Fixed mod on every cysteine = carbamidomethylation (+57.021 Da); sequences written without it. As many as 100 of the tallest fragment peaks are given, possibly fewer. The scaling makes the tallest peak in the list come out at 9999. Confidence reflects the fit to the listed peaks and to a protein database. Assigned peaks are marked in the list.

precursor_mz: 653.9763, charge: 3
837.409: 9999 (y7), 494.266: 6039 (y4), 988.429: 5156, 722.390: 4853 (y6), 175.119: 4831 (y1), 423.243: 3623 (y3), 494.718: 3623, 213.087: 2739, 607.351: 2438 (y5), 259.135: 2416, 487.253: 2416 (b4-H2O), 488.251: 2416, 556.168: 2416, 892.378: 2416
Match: EYVLSDETSVDDIAFTR
Conf.: probable
Mods: none | Monoisotopic mass: 1958.9109 Da | Matched intensity: 62% | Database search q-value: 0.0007 | From protein: Ethanolamine ammonia-lyase large subunit (eutB, P0AEJ7) | Position in protein: 98-114 | Taxon: Escherichia coli | Observed mass: 1958.907 Da

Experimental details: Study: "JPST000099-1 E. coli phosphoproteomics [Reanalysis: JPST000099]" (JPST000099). The sample comes from Escherichia coli. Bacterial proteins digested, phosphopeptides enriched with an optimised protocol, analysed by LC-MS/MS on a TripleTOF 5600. Conditions of this sample: extract: phosphopeptide enrichment. The digestion used trypsin. The experiment used TripleTOF 5600 as its mass spectrometer.